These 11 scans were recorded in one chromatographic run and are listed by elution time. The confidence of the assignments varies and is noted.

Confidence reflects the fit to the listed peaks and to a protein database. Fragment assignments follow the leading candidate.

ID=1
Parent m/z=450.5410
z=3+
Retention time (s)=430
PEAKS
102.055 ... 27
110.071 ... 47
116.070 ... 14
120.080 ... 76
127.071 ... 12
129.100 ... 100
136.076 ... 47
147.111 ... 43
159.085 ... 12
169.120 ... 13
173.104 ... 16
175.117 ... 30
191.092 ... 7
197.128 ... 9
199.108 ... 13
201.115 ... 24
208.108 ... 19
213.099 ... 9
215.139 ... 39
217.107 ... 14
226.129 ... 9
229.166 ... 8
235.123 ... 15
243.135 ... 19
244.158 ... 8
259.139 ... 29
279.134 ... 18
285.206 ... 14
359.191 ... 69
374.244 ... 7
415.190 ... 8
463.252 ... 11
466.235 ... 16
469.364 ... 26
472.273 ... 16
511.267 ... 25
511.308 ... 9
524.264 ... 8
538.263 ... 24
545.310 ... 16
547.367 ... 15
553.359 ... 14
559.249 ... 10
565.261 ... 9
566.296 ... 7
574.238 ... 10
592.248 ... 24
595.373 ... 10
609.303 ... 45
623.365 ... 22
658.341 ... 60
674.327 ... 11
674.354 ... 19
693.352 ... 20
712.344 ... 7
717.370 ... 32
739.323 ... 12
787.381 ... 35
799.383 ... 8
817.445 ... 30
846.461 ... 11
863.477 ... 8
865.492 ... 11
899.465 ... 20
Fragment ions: immonium E (102.055); immonium H (110.071); immonium F (120.080); immonium Y (136.076); y1 (175.117); b2-H2O (217.107); b2 (235.123); y4 (538.263); b6-H2O (574.238); b6 (592.248); y5 (609.303); b7 (739.323)
Suggested sequence: HPENGGFAEYAR at M+2
Est. probability: 60%
Lower-ranked matches: something unlisted (40%)

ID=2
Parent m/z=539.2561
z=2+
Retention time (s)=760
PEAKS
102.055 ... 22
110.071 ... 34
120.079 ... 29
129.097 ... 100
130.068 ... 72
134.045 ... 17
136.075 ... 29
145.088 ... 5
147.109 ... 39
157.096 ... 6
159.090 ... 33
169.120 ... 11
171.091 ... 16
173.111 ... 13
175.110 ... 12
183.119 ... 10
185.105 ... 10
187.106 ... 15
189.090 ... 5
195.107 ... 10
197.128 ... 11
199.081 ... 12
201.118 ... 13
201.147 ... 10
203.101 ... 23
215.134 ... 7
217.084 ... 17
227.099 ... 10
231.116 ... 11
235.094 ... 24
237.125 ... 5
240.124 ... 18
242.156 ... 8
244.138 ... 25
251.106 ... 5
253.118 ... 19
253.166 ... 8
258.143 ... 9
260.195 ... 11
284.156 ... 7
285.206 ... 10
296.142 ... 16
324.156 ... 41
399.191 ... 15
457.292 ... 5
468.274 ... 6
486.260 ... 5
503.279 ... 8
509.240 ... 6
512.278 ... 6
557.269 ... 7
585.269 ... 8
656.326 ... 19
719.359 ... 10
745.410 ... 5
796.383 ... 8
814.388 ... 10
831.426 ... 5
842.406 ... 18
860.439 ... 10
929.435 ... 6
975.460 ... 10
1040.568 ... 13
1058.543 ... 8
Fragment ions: immonium E (102.055); a2 (203.101); y2 (260.195); y4-NH3 (486.260); y4 (503.279); y8 (975.460)
Suggested sequence: TEDEVQDLK at M+1
Est. probability: 35%
Lower-ranked matches: something unlisted (65%)

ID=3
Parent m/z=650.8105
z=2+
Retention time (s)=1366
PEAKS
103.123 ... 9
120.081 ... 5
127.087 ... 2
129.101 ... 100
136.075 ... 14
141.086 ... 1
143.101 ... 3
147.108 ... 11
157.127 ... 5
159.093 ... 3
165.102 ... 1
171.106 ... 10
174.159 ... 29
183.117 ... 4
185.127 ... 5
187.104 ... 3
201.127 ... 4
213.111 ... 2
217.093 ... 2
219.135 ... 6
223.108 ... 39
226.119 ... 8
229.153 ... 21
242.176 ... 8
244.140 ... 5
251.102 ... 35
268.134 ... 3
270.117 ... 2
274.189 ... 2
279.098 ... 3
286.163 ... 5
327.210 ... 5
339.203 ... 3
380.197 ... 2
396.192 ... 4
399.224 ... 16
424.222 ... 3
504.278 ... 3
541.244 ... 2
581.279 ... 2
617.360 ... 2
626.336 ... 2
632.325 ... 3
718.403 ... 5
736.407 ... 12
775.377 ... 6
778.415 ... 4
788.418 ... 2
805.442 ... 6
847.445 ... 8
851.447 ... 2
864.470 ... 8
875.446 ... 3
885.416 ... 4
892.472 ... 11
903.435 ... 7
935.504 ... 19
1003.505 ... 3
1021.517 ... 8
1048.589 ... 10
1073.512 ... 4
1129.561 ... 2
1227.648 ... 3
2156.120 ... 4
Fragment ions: immonium Y (136.075); a2 (251.102); y2 (274.189); b2 (279.098); y4 (504.278); y5 (617.360); y6 (718.403); y7-NH3 (788.418); y7 (805.442); y8-NH3 (875.446); y8 (892.472); y9-H2O (1003.505); y9 (1021.517)
Suggested sequence: DYESSTLTEVR at M+1
Est. probability: 98%
Modified residues: none; Matched intensity: 18%; Cleavages seen: 7 of 10; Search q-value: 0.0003

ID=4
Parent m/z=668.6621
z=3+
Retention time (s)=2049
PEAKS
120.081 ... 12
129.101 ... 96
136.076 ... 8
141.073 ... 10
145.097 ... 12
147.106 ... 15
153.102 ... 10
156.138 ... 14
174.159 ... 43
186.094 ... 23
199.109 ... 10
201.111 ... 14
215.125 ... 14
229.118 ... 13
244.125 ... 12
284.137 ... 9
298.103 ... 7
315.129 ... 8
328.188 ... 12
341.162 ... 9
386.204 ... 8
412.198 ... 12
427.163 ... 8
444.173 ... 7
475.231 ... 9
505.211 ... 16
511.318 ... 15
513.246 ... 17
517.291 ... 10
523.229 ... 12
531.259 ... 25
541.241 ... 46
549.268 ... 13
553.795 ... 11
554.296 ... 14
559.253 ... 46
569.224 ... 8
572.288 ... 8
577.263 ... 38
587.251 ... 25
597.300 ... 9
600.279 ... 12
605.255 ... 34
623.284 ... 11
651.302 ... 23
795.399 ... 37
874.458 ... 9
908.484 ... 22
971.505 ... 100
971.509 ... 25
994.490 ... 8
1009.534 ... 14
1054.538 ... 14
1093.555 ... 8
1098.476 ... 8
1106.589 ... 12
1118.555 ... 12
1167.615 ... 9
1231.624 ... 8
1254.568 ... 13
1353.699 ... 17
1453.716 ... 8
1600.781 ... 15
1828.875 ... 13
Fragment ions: immonium Y (136.076); b3-NH3 (298.103); b3 (315.129); b4 (444.173); y7 (874.458); y8 (971.505); y9-CH4SO (1054.538); y9 (1118.555); y10 (1231.624)
Suggested sequence: ANEEIDVLM[Oxidation]PGYTHLQR at M+2
Est. probability: 75%
Lower-ranked matches: something unlisted (25%)

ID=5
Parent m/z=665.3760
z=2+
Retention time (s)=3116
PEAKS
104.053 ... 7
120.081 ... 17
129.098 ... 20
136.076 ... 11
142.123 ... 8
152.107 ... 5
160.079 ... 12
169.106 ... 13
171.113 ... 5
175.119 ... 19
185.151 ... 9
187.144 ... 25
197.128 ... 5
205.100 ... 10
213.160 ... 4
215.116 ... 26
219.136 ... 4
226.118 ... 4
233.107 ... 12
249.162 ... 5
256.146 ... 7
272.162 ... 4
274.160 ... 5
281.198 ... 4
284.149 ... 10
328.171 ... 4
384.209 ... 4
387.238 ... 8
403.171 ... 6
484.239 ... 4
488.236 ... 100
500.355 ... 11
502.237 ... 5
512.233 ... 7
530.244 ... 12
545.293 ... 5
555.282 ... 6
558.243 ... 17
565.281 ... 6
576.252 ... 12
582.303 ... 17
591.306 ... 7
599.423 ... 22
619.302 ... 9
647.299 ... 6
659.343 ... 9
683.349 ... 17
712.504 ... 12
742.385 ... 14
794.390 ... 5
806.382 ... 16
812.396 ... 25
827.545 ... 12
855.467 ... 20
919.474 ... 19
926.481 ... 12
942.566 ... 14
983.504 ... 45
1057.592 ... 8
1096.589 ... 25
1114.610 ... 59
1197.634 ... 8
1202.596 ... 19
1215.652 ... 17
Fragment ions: y1 (175.119); a2 (187.144); b2-H2O (197.128); b3 (272.162); y4 (500.355); y5 (599.423); y6 (712.504); y7 (827.545); y8 (942.566); y9 (1057.592); y10-H2O (1096.589); y10 (1114.610); y11-H2O (1197.634); y11 (1215.652)
Suggested sequence: LTGDDDIVLLVR at M+1
Est. probability: 99%
Modified residues: none; Matched intensity: 27%; Cleavages seen: 9 of 11; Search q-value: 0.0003

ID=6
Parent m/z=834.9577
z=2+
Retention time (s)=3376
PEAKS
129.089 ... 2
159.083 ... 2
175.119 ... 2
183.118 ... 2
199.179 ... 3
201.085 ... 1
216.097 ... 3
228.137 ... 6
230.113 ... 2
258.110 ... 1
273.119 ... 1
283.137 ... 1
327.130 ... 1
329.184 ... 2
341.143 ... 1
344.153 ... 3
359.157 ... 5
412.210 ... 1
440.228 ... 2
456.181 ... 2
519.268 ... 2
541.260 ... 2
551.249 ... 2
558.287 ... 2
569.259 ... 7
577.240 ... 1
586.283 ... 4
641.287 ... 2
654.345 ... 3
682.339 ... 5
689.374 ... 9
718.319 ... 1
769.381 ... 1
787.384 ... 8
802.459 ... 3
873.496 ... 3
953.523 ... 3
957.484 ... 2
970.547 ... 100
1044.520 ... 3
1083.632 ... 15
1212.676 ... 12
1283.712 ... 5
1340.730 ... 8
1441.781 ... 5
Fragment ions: none made
Suggested sequence: unidentified

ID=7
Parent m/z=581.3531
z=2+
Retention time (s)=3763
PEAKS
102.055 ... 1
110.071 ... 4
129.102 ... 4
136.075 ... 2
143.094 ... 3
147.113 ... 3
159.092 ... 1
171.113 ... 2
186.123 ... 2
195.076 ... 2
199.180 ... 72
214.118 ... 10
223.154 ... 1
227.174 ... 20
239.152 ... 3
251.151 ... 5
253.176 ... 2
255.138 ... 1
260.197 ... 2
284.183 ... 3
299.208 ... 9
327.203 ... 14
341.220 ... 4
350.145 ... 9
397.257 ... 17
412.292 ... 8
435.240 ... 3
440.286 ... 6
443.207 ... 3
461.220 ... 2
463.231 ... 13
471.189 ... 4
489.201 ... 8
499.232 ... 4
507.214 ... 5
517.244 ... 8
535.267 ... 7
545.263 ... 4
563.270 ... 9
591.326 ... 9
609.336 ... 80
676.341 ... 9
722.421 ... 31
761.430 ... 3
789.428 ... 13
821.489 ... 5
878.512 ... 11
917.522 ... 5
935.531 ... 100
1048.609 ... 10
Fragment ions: immonium H (110.071); y1-H2O (129.102); y1 (147.113); internal-LG (171.113); a2 (199.180); internal-GGV (214.118); internal-HL-CO (223.154); b2 (227.174); internal-HL (251.151); y2 (260.197); internal-LGGV (327.203); b4 (341.220); internal-PDH (350.145); y3 (397.257); a5 (412.292); b5 (440.286); internal-IPDH (463.231); y5-H2O (591.326); y5 (609.336); y6 (722.421); y7 (821.489); y8 (878.512); y9-H2O (917.522); y9 (935.531); y10 (1048.609)
Suggested sequence: LLGGVIPDHLK
Est. probability: 99%
Modified residues: none; Matched intensity: 80%; Cleavages seen: 9 of 10; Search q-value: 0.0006; Termini: one end was not made by the enzyme

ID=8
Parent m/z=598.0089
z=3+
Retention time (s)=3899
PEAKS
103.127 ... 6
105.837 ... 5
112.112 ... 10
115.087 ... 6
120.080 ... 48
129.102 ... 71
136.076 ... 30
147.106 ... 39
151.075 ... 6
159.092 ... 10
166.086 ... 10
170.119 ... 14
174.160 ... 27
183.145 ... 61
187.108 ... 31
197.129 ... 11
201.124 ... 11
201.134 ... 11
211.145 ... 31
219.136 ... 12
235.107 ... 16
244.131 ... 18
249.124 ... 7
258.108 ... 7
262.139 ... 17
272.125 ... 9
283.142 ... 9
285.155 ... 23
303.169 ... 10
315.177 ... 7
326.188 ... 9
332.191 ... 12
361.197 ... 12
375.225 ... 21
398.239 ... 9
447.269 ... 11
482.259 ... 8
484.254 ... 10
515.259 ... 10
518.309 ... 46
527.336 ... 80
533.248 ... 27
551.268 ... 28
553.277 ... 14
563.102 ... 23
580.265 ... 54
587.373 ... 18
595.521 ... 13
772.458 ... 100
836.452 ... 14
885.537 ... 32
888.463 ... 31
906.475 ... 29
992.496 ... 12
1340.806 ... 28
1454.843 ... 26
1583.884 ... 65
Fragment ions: immonium F (120.080); y1-H2O (129.102); y2-H2O (244.131); a2 (249.124); y2 (262.139); internal-GQV (285.155); y3 (375.225); internal-IGQV (398.239); b4-H2O (484.254); y5 (587.373); y7 (772.458); y8 (885.537); b8-H2O (888.463); b8 (906.475)
Suggested sequence: EFKPFGSLIGQVILDK at M+1
Est. probability: 90%
Modified residues: none; Matched intensity: 33%; Cleavages seen: 5 of 15; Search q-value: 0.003

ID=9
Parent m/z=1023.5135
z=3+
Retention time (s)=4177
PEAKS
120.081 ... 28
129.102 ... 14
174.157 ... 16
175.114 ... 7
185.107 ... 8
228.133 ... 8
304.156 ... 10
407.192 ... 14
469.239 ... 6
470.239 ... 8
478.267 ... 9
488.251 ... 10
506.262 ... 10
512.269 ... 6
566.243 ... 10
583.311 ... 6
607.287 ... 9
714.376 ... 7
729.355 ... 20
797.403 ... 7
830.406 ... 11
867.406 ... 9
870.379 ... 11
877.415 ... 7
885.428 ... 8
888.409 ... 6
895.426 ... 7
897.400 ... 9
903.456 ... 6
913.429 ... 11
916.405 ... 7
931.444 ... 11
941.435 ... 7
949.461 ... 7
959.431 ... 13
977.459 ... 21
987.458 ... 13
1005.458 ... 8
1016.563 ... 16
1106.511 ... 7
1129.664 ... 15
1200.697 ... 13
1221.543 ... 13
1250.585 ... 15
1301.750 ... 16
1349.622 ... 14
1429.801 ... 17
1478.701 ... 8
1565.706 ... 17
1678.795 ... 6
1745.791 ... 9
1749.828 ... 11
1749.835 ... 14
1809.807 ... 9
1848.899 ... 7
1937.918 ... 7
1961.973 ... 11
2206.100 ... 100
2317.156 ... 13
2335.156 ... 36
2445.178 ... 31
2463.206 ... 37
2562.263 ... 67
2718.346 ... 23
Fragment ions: immonium F (120.081); internal-VQ (228.133); b4 (407.192); a5 (478.267); b5-H2O (488.251); b5 (506.262); y6 (729.355); y7 (830.406); y8 (977.459); y9 (1106.511); y10 (1221.543); y11 (1349.622); y12 (1478.701); y13 (1565.706); y14 (1678.795); y15 (1749.828); y16 (1848.899); y17 (1961.973); y19 (2206.100); y20-H2O (2317.156); y20 (2335.156); y21-H2O (2445.178); y21 (2463.206); y22 (2562.263); y24 (2718.346)
Suggested sequence: TTFGVVQEPFLVALSEKDEFTPENVDR at M+1
Est. probability: 99%
Modified residues: none; Matched intensity: 58%; Cleavages seen: 18 of 26; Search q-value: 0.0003

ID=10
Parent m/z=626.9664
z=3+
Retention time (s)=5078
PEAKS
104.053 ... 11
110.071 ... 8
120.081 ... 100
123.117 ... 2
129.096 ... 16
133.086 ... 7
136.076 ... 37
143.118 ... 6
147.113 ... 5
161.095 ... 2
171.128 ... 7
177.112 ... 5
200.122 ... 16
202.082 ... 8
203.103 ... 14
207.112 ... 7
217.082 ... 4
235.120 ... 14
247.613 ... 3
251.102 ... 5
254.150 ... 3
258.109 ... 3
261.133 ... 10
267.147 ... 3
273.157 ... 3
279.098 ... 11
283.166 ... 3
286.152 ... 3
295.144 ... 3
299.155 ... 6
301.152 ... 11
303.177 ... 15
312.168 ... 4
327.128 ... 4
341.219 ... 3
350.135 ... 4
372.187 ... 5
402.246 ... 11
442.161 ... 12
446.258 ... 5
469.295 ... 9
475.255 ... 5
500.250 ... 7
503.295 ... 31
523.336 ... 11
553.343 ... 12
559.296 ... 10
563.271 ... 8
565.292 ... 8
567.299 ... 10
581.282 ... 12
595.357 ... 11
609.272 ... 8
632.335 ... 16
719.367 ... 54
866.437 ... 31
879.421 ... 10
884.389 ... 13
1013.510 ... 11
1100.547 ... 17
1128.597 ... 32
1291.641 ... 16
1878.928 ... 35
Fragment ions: immonium M (104.053); immonium F (120.081); b2 (202.082); internal-SE (217.082); internal-FF-CO (267.147); a3 (273.157); y3-NH3 (286.152); internal-FF (295.144); b3 (301.152); y3 (303.177); b4 (372.187); y4 (402.246); b5 (500.250); y5 (503.295); y6 (632.335); y7 (719.367); y8 (866.437); y9 (1013.510); y10 (1100.547)
Suggested sequence: NSVAQFMSFFSETVAGR at M+1
Est. probability: 99%
Modified residues: none; Matched intensity: 44%; Cleavages seen: 12 of 16; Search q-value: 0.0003

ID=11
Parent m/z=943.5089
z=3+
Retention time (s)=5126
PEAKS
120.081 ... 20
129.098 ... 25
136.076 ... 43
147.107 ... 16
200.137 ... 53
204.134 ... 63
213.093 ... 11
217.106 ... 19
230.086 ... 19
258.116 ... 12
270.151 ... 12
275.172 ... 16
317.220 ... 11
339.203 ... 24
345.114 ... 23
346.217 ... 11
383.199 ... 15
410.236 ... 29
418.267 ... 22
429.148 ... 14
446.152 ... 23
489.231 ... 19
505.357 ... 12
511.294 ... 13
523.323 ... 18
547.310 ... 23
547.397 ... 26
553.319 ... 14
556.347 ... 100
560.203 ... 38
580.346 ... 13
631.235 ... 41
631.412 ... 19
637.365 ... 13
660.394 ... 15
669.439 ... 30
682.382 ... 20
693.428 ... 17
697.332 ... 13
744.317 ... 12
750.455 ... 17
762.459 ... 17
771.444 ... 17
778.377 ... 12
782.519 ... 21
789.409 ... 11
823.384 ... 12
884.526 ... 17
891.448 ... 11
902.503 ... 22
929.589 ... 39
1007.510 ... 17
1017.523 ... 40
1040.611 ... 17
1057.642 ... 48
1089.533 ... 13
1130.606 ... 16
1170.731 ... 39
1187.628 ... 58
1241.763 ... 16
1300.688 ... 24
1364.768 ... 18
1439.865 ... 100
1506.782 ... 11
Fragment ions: immonium Y (136.076); a2 (200.137); y2 (204.134); y3 (317.220); internal-PIQ (339.203); y4 (418.267); internal-PIQAI (523.323); y5 (547.310); internal-PIQAIG (580.346); b6 (637.365); y6 (660.394); b7 (750.455); y8 (902.503); y9 (1017.523); y10 (1130.606); y11 (1187.628)
Suggested sequence: NIPIQAIGLSLYEDLGLDNQIETIGK at M+1
Est. probability: 90%
Modified residues: none; Matched intensity: 29%; Cleavages seen: 11 of 25; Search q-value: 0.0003

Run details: Enzyme: trypsin.